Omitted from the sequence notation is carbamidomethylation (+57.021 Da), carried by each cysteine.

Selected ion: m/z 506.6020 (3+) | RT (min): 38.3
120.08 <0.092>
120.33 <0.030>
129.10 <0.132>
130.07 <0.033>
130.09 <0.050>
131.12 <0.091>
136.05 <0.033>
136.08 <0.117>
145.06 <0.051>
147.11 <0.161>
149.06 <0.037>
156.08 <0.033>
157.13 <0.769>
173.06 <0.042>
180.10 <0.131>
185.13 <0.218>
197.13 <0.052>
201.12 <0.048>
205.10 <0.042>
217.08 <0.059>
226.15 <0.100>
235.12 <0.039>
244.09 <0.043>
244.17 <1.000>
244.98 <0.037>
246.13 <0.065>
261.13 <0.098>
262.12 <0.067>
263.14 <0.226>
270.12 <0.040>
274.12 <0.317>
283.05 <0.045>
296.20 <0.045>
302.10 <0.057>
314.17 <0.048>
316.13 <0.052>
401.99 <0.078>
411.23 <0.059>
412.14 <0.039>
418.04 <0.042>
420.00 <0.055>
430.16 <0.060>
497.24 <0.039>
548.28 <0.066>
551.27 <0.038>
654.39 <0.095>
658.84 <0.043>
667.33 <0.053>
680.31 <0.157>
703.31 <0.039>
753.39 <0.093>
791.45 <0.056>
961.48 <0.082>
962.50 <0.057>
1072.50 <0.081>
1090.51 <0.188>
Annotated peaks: 147.11 y1 +K, 244.17 y2 +P, 180.10 y3²⁺ +D, 654.39 y6 +PVV, 791.45 y7 +H, 667.33 y12²⁺, 185.13 b2 +AI, 314.17 b3 +E, 961.48 b9, 129.10 y1-H2O, 130.09 y1-NH3, 226.15 y2-H2O, 658.84 y12-NH3²⁺, 157.13 a2, 197.13 internal PV, 235.12 internal HP, 296.20 internal PVV, 411.23 internal PVVD, 430.16 internal EAND
Candidate: AIEANDIHPVVDPK
Est. probability: 99%
Molecular formula: C67H108N18O22
Theoretical neutral mass: 1516.7886 Da
Precursor error: -2.9 ppm
Source protein: DNA, SC023 (AO090023000745, Q2UGR4)
Protein positions: 306-319
Organism: Aspergillus oryzae

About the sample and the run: The study covers Lathyrus oleraceus and Aspergillus oryzae RIB40. Conditions of this sample: material: aqueous extract of colonized pea; time: 7 days; medium: whole yellow pea (solid-state fermentation). Digestion of the proteins employed trypsin. Tandem mass spectra were obtained on Orbitrap Exploris 480.